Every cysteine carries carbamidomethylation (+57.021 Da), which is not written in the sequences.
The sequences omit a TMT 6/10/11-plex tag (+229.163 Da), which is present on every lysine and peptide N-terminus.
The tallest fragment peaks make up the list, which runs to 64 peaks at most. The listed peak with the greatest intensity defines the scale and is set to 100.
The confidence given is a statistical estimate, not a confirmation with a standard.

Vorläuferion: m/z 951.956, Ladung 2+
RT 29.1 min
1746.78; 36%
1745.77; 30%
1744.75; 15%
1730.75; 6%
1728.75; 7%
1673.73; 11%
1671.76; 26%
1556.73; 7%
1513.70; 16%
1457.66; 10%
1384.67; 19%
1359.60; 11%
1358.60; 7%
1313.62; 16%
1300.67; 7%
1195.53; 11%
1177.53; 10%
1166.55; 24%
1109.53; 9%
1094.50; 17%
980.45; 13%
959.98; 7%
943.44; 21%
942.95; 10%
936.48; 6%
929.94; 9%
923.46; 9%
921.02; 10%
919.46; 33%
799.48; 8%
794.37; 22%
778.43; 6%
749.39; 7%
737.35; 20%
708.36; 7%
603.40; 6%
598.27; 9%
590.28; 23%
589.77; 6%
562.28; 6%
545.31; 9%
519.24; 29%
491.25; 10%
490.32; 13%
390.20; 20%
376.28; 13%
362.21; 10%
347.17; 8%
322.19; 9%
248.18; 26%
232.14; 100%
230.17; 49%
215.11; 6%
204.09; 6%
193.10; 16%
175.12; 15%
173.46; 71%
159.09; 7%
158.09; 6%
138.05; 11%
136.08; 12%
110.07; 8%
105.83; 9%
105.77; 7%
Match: CEAFGWNTYVVDGR
Chance of being right: 99%
Lower-ranked matches: none in contention
Share of listed intensity explained: 59%; Bonds covered: 13 of 13; Species: Homo sapiens
Peak annotations: 175.12 is y1+; 232.14 is y2+; 347.17 is y3+; 545.31 is y5+; 708.36 is y6+; 923.46 is y8+; 1109.53 is y9+; 1166.55 is y10+; 1313.62 is y11+; 1384.67 is y12+; 1513.70 is y13+; 390.20 is b1+; 519.24 is b2+; 590.28 is b3+; 737.35 is b4+; 794.37 is b5+; 980.45 is b6+; 1094.50 is b7+; 1195.53 is b8+; 1358.60 is b9+; 1457.66 is b10+; 1556.73 is b11+; 1671.76 is b12+; 158.09 is y1-NH3+; 215.11 is y2-NH3+; 1177.53 is b8-H2O+; 362.21 is a1+; 491.25 is a2+; 562.28 is a3+; 942.95 is prec-H2O++; 943.44 is prec-NH3++; 136.08 is immonium Y; 159.09 is immonium W; 230.17 is tag ion; 1359.60 is b9+ iso1

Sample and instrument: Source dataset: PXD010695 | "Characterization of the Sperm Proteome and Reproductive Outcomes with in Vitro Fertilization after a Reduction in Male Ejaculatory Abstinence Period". The sample is from Homo sapiens. Sample conditions: material: sperm from semen; clinical group: normal. Digestion: trypsin. Which instrument and fragmentation? Orbitrap Fusion and HCD.